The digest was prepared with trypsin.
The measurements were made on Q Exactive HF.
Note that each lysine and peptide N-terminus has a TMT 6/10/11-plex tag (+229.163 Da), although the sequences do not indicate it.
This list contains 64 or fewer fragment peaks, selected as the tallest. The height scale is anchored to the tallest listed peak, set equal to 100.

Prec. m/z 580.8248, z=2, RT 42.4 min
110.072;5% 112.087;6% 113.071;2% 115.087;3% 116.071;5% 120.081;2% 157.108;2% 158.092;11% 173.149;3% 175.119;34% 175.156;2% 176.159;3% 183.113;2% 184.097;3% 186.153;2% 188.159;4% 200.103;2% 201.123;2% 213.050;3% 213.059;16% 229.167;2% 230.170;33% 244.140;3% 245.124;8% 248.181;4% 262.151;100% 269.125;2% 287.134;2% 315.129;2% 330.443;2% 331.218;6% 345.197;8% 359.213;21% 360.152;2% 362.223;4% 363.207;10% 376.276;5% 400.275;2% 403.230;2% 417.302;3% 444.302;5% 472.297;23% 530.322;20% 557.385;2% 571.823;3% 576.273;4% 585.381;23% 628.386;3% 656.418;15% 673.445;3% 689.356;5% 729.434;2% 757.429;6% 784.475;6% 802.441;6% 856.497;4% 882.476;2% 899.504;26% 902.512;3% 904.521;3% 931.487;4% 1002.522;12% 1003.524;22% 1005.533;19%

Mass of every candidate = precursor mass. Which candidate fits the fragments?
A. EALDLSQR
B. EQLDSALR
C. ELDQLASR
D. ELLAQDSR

Best fit: D
Matched b and y ions by option: 3 for A, 3 for B, 7 for C and 11 for D.

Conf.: 0.99
Marked peaks: 262.151 y2; 175.119 y1; 230.170 whole tag; 899.504 b6; 585.381 b3; 472.297 b2; 359.213 b1; 656.418 b4; 158.092 y1-NH3; 245.124 y2-NH3; 112.087 immonium R-NH3; 331.218 a1; 802.441 y7; 784.475 b5; 444.302 a2; 689.356 y6; 576.273 y5; 571.823 p-H2O^2; 244.140 y2-H2O; 557.385 a3; 200.103 internal AQ; 315.129 internal AQD; 882.476 b6-NH3; 360.152 y3-NH3; 157.108 y1-H2O